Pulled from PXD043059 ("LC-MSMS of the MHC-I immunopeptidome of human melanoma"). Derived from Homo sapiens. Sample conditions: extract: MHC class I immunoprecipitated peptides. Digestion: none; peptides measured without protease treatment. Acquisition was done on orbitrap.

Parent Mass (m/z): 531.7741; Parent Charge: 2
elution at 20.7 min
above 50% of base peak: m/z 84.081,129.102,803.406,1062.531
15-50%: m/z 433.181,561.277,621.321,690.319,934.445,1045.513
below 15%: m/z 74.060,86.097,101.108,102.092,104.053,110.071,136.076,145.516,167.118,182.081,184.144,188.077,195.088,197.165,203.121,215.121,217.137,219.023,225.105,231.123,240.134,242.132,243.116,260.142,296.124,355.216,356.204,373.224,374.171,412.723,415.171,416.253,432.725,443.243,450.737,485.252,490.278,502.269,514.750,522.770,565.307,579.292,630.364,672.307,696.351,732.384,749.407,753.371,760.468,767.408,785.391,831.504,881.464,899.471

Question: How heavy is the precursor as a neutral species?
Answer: 1061.534 Da, which is the difference m/z − 1.00728 multiplied by 2.

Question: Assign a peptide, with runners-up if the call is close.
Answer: KMIEKHGGY (almost certain, 99%)

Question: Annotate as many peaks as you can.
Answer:
mz,ion
84.081,imm K-17
803.406,y7
934.445,y8
433.181,y4
690.319,y6
561.277,y5
182.081,y1
749.407,b6-18
101.108,a1
110.071,imm H
136.076,imm Y
260.142,b2
104.053,imm M
243.116,b2-17
630.364,b5
86.097,imm L/I
672.307,y6-18
881.464,b8
502.269,b4
296.124,y3
373.224,b3
522.770,precursor-18(2+)
374.171,internal MIE
355.216,b3-18
432.725,b8-17(2+)
785.391,y7-18
242.132,b2-18
415.171,y4-18
412.723,b7(2+)

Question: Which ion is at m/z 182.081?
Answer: At m/z 182.081: y1, corresponding to the last residue (Y), charge 1+.

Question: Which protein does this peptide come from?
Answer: Importin-7 (IPO7, O95373), residues 1009 to 1017.

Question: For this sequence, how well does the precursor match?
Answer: The mass error is +0.8 ppm, as the calculated m/z is 531.7737.